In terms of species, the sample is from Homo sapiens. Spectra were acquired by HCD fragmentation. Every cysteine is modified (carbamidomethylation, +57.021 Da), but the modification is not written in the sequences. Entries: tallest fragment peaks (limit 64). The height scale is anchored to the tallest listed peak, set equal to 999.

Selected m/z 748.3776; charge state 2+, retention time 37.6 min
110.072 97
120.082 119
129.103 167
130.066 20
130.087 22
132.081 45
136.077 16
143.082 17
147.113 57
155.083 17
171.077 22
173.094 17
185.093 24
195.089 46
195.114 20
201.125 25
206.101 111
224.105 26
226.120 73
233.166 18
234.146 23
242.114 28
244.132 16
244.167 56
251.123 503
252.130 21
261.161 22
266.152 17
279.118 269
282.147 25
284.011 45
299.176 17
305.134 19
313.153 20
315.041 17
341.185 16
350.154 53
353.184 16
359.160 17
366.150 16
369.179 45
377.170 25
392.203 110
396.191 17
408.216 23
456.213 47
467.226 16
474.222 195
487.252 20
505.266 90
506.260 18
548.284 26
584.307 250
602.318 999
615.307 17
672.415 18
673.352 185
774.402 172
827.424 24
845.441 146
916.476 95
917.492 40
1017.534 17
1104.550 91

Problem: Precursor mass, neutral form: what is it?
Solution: Computed: 1494.741 Da. Method: (m/z − 1.00728) × 2.

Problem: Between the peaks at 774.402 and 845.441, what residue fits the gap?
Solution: The distance between the peaks is 71.039, which fits the residue mass of alanine (A), 71.037.

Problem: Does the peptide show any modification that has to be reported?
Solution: The answer is no.

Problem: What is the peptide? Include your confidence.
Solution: MFLSTAATAPPSSSK (confident, 99%)

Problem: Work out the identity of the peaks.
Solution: 120.082 is imm F, 129.103 is y1-H2O, 130.087 is y1-NH3, 143.082 is internal AA, 147.113 is y1, 155.083 is internal TA-H2O, 173.094 is internal TA, 185.093 is internal PS, 195.114 is internal PP, 201.125 is internal LS, 226.120 is internal TAA-H2O, 233.166 is internal FL-CO, 234.146 is y2, 244.132 is internal TAA, 251.123 is a2, 261.161 is internal FL, 266.152 is internal APP, 279.118 is b2, 282.147 is internal PPS, 341.185 is internal ATAP, 353.184 is internal APPS, 359.160 is internal PSSS, 369.179 is internal PPSS, 392.203 is b3, 408.216 is y4, 456.213 is internal PPSSS, 487.252 is y5-H2O, 505.266 is y5, 584.307 is y6-H2O, 602.318 is y6, 673.352 is y7, 774.402 is y8, 827.424 is y9-H2O, 845.441 is y9, 916.476 is y10, 1017.534 is y11, 1104.550 is y12

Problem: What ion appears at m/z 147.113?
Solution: The ion y1 accounts for m/z 147.113: the last residue (K), charge 1+.

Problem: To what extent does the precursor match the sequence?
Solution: The theoretical m/z is 748.3767, which gives an error of +1.2 ppm.

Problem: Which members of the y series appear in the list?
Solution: y1, y2, y4, y5, y6, y7, y8, y9, y10, y11 and y12.

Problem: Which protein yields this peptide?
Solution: Serine/threonine-protein kinase PAK 6 (PAK6, Q9NQU5), residues 264 to 278.